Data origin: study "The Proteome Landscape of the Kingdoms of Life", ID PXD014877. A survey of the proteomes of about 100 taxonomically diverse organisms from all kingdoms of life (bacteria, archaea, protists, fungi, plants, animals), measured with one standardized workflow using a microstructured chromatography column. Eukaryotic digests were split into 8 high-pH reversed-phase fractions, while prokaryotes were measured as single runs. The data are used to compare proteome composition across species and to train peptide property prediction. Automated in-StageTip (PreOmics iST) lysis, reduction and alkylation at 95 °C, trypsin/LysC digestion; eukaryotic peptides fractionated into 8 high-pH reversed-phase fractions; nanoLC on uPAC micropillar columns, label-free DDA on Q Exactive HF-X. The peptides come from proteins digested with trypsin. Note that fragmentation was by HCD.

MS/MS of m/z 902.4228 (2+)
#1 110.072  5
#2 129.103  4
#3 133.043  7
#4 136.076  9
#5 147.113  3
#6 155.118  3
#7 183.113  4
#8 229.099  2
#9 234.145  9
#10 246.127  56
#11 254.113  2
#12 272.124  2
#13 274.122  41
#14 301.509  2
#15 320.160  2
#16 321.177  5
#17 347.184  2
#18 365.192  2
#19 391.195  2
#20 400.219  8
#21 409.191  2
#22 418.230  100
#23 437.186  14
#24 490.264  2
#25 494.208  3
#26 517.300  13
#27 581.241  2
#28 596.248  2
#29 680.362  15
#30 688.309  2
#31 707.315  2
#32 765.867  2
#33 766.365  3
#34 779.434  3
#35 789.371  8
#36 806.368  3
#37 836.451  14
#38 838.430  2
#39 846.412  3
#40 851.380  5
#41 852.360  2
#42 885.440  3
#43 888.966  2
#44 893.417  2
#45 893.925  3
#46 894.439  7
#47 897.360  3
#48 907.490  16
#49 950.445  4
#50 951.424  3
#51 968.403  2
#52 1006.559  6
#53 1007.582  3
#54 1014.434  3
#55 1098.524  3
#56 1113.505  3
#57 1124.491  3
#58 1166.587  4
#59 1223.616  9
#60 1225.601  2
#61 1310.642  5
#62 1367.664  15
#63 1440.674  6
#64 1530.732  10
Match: C[+57.0215]LYGSGC[+57.0215]VAGVYVPSSK
Probability correct: 0.99
Other possibilities: nothing close
PTMs: carbamidomethylation on C1 and carbamidomethylation on C7
Chemical formula: C78H122N20O25S2
Monoisotopic mass: 1802.8331 Da
Matched intensity: 81%
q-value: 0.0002
Source protein: Desmoplakin spectrin-like domain-containing protein (LOC107050955, A0A8V0Y0I0)
Species: Gallus gallus
Residues whose order the peaks leave open: C1-L2
Annotated peaks: {"418.230": "y4", "246.127": "a2", "274.122": "b2", "907.490": "y9", "680.362": "y6", "1367.664": "y14", "836.451": "y8", "437.186": "b3", "517.300": "y5", "1530.732": "y15", "1223.616": "y12", "136.076": "Y immonium", "234.145": "y2", "400.219": "y4-H2O", "133.043": "a1", "1006.559": "y10", "321.177": "y3", "1310.642": "y13", "1166.587": "y11", "129.103": "y1-H2O", "494.208": "b4", "779.434": "y7", "897.360": "b8", "147.113": "y1", "1124.491": "b11", "893.925": "prec-H2O++ 13C", "766.365": "y15++ 13C", "968.403": "b9", "409.191": "a3", "581.241": "b5", "893.417": "prec-H2O++", "272.124": "internal PSS", "254.113": "internal PSS-H2O", "391.195": "internal AGVY", "320.160": "internal GVY", "765.867": "y15++"}